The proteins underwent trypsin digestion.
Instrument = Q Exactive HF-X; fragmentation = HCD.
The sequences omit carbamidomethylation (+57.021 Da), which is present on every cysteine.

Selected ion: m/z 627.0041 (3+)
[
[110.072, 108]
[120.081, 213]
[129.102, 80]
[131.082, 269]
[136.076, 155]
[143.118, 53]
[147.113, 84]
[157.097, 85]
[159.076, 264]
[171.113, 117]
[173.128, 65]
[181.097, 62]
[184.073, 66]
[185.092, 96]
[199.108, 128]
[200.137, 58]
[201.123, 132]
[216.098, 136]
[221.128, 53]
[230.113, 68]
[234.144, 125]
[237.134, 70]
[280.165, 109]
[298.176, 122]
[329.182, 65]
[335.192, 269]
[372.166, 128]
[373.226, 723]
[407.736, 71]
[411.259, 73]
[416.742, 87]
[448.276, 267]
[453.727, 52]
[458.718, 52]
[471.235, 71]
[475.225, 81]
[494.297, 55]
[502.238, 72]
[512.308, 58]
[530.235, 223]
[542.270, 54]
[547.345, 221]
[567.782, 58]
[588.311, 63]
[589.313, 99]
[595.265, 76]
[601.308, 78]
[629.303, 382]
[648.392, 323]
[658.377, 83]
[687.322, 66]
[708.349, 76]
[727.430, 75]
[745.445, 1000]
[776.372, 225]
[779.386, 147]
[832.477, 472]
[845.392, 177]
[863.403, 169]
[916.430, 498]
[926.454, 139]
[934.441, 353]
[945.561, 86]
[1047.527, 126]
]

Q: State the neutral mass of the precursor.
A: Mass (neutral) 1877.990 Da, computed as (m/z − 1.00728) × 3.

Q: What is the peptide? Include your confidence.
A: SAAYHVFSALSPTVLTSK (confidence 99%)

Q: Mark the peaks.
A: {"y1": 147.113, "y2": 234.144, "y3": 335.192, "y4": 448.276, "y5": 547.345, "y6": 648.392, "y7": 745.445, "y7²⁺": 373.226, "y8": 832.477, "y8²⁺": 416.742, "y9": 945.561, "b2": 159.076, "b3": 230.113, "b5": 530.235, "b6": 629.303, "b7": 776.372, "b8": 863.403, "b9": 934.441, "b10": 1047.527, "b11²⁺": 567.782, "y1-H2O": 129.102, "y7-H2O": 727.430, "y8-H2O²⁺": 407.736, "b8-H2O": 845.392, "b9-H2O": 916.430, "b9-H2O²⁺": 458.718, "a2": 131.082, "a5": 502.238, "a6": 601.308, "internal SP-CO": 157.097, "internal PT-CO": 171.113, "internal LS-CO": 173.128, "internal PT-H2O": 181.097, "internal SP": 185.092, "internal PT": 199.108, "internal LS": 201.123, "internal HV": 237.134, "internal LSP-H2O": 280.165, "internal LSP": 298.176, "internal AYH": 372.166, "internal PTVL": 411.259, "internal AYHV": 471.235, "internal PTVLT": 512.308, "imm(H)": 110.072, "imm(F)": 120.081, "imm(Y)": 136.076}
Probably co-isolated: TNLFAIYCPR, charge 2, m/z 627.82; its peaks: b2 216.098, b3 329.182, y4 595.265, y5 708.349, y6 779.386, y7 926.454